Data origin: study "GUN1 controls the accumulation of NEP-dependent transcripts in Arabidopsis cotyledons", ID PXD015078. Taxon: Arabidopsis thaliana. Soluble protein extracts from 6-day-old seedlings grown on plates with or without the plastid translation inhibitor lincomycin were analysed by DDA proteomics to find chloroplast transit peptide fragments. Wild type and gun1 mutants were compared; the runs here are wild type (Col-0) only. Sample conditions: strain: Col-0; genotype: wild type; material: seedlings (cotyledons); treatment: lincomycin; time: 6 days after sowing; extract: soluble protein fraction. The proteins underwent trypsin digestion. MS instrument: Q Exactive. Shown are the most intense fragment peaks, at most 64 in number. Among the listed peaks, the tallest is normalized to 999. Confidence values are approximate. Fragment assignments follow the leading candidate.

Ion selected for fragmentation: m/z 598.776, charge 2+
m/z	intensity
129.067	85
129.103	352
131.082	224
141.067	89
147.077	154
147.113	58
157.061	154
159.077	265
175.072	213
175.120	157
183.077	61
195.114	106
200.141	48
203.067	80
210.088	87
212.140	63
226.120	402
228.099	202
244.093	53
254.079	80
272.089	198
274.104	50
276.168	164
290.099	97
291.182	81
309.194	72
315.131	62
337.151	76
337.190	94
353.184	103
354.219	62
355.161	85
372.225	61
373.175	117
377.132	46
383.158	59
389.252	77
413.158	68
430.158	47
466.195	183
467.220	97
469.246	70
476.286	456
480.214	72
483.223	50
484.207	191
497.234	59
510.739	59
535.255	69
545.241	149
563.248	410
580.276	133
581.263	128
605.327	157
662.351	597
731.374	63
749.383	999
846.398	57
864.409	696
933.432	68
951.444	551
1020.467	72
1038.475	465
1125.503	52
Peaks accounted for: a2 at 131.082, b2-H2O at 141.067, internal SS-CO at 147.077, internal SS-H2O at 157.061, b2 at 159.077, internal SS at 175.072, y1 at 175.120, internal SD at 203.067, b3-H2O at 228.099, internal SSD-H2O at 272.089, internal SGE at 274.104, y2 at 276.168, internal SSD at 290.099, b4-H2O at 315.131, y3-NH3 at 372.225, internal SSSD at 377.132, y3 at 389.252, b5-H2O at 430.158, y9-H2O++ at 467.220, y4 at 476.286, y10-H2O++ at 510.739, y5 at 605.327, y6 at 662.351, y7-H2O at 731.374, y7 at 749.383, y8-H2O at 846.398, y8 at 864.409, y9-H2O at 933.432, y9 at 951.444, y10-H2O at 1020.467, y10 at 1038.475, y11 at 1125.503
Suggested sequence: ASSSDSGESITR - 99%
Theoretical neutral mass: 1195.5317 Da
Share of listed intensity explained: 64%
Backbone bonds with an ion: 11 of 11
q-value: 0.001
Residues the ladder does not order: none